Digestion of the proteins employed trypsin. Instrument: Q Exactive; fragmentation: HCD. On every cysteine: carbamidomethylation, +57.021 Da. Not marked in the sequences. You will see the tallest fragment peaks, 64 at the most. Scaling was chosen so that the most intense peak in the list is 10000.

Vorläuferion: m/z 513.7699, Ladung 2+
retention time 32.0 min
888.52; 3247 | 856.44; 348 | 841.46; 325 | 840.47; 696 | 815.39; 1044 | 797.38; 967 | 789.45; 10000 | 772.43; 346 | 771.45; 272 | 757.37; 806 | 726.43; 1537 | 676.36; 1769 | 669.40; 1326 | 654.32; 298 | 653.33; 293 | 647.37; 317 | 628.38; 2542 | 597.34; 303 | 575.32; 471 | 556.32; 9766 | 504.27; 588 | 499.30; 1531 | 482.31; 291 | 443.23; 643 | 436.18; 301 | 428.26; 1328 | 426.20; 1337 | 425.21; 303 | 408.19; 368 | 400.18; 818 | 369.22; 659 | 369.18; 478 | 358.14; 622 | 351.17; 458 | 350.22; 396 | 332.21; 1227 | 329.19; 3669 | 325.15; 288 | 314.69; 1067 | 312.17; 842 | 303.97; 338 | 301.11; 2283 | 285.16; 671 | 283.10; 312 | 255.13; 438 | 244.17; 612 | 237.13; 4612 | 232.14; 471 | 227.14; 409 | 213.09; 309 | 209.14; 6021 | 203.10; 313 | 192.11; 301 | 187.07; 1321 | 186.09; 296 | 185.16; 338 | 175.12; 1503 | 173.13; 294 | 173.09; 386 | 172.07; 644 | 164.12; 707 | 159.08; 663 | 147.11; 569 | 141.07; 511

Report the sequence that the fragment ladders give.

Given a precursor m/z of 513.7699 and a charge of 2+, the neutral mass equals 1025.525 Da.

y ladder as read from the C-terminus, with water plus a proton (19.018) as the base:
y1 175.12: +156.10 = R
y2 232.14: +57.02 = G
y3 329.19: +97.05 = P
y4 428.26: +99.07 = V
y5 499.30: +71.04 = A
y6 556.32: +57.02 = G
y7 669.40: +113.08 = L/I
y8 726.43: +57.03 = G
y9 840.47: +114.04 = N
The gap from the last y ion to the whole peptide (MH+) is 186.06, which corresponds to a gap that could be W, or A + D, or E + G

b series, read from the N-terminus, beginning at a proton (1.007):
b? 187.07: +186.06 = a gap that could be W, or A + D, or E + G
b? 301.11: +114.04 = N
b? 358.14: +57.03 = G

So far the sequence reads [186.06 Da]NGLGAVPGR, with masses in place of the unread parts. L = Leu or Ile.

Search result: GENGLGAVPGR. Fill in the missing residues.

186.06 Da is GE, whose residues add up to 186.064.
Its calculated mass is 1025.525 Da, and the precursor gives 1025.525.

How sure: 0.99
Assigned peaks: 175.12 y1, 232.14 y2, 329.19 y3, 428.26 y4, 499.30 y5, 556.32 y6, 669.40 y7, 726.43 y8, 840.47 y9, 187.07 b2, 301.11 b3, 358.14 b4, 312.17 y3-NH3, 283.10 b3-H2O, 159.08 a2, 285.16 int. NGL